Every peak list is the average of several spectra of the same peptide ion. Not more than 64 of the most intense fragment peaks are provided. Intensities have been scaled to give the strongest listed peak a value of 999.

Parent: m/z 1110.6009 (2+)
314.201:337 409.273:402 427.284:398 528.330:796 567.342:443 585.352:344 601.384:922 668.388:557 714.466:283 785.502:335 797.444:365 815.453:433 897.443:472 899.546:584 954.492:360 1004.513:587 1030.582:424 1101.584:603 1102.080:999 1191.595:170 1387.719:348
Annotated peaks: 314.201 [b3], 409.273 [b4-H2O], 427.284 [b4], 528.330 [b5], 567.342 [b6-H2O], 585.352 [b6], 601.384 [y5], 668.388 [b7-H2O], 714.466 [y6], 785.502 [y7], 815.453 [b8-H2O], 897.443 [y16++], 899.546 [y8], 1004.513 [y18++], 1030.582 [y9], 1101.584 [prec-H2O++], 1102.080 [prec-NH3++], 1387.719 [y12]
Plausible peptides:
1) LVTITGTFDNQMNAIDLILK	confident, 99%
Mods: none; Chemical formula: C99H166N24O31S; Calculated monoisotopic mass: 2219.1872 Da; Intensity explained: 91%; Cleavages seen: 11 of 19; Stretches of unproven order: L1-V2, T7-F8, D9-Q11, D16-K20

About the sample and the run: This sample is of Zea mays origin. Fragmentation was carried out by CID.